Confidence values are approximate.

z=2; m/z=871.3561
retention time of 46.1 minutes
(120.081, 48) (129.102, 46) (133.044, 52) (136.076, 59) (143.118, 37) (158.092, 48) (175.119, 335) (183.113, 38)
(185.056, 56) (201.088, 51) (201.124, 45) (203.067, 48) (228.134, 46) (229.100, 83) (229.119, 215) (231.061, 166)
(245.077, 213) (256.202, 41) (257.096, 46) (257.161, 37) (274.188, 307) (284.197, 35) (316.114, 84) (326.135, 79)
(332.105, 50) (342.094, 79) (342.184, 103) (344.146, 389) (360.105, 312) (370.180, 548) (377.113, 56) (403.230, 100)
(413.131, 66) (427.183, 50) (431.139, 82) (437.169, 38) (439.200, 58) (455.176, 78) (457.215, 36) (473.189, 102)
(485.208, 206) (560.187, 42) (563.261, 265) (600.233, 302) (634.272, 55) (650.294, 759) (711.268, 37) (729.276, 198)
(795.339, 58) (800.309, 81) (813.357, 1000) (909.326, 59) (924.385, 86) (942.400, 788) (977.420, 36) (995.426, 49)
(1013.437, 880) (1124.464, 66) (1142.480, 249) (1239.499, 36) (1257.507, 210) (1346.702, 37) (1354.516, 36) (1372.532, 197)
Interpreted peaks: 175.119: y1, 274.188: y2, 403.230: y3, 563.261: y4, 650.294: y5, 813.357: y6, 942.400: y7, 1013.437: y8, 1142.480: y9, 1257.507: y10, 1372.532: y11, 257.096: b2, 370.180: b3, 485.208: b4, 600.233: b5, 729.276: b6, 800.309: b7, 158.092: y1-NH3, 257.161: y2-NH3, 795.339: y6-H2O, 924.385: y7-H2O, 995.426: y8-H2O, 1124.464: y9-H2O, 1239.499: y10-H2O, 1354.516: y11-H2O, 711.268: b6-H2O, 229.100: a2, 342.184: a3, 457.215: a4, 201.088: EA internal, 201.124: LD-CO internal, 203.067: DD-CO internal, 229.119: LD internal, 231.061: DD internal, 245.077: DE internal, 316.114: DEA internal, 342.094: DDE-H2O internal, 344.146: LDD internal, 360.105: DDE internal, 377.113: SC[Carbamidomethyl]E internal, 431.139: DDEA internal, 473.189: LDDE internal, 133.044: imm(C(cam)), 136.076: imm(Y)
Interpretation: C[Pyro-carbamidomethyl]LLDDEAEYSC[Carbamidomethyl]EVR [75%]; something unlisted [25%]

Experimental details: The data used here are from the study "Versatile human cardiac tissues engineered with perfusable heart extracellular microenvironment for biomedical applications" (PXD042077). organism=Sus scrofa domesticus. Experimental condition: material: decellularized heart extracellular matrix hydrogel. Peptides were generated by digestion with trypsin. The measurements used Q Exactive HF as the mass spectrometer and HCD for fragmentation.